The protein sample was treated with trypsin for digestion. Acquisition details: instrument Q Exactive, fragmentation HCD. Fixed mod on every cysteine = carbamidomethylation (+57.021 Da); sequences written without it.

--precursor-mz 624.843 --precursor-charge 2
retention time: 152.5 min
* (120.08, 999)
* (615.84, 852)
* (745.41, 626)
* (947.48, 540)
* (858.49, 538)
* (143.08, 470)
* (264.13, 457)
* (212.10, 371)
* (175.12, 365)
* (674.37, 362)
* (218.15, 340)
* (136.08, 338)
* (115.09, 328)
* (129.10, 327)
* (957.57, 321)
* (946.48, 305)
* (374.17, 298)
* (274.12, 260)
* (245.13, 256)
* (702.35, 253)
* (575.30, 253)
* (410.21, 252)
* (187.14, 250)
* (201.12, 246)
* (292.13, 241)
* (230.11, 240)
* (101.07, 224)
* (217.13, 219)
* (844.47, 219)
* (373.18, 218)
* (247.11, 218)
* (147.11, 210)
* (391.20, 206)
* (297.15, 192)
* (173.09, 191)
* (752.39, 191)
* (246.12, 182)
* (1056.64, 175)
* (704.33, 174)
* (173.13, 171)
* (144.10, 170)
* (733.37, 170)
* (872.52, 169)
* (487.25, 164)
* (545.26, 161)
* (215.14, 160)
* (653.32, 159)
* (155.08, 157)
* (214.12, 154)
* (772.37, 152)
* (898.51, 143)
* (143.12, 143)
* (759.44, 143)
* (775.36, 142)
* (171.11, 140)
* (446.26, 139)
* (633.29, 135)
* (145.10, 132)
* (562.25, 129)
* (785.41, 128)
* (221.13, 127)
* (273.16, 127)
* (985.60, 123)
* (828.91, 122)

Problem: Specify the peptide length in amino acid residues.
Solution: Its length is 11 residues.

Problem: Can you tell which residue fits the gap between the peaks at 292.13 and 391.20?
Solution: The gap amounts to 99.07; the matching residue is valine (V) at residue mass 99.07.

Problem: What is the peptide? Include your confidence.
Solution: QYVLAIDVEAK [secure, 99%]

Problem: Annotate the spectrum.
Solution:
a1 101.07
y1-H2O 129.10
immonium Y 136.08
y1 147.11
y2-NH3 201.12
y2 218.15
a2 264.13
b2-H2O 274.12
b2 292.13
b3-H2O 373.18
b3-NH3 374.17
b3 391.20
y4 446.26
b4-NH3 487.25
p-H2O(2+) 615.84
y6 674.37
y7 745.41
b7-H2O 785.41
y8 858.49
y9 957.57

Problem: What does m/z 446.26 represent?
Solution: Peak m/z 446.26 -> y4: the last 4 residues (VEAK), charge 1+.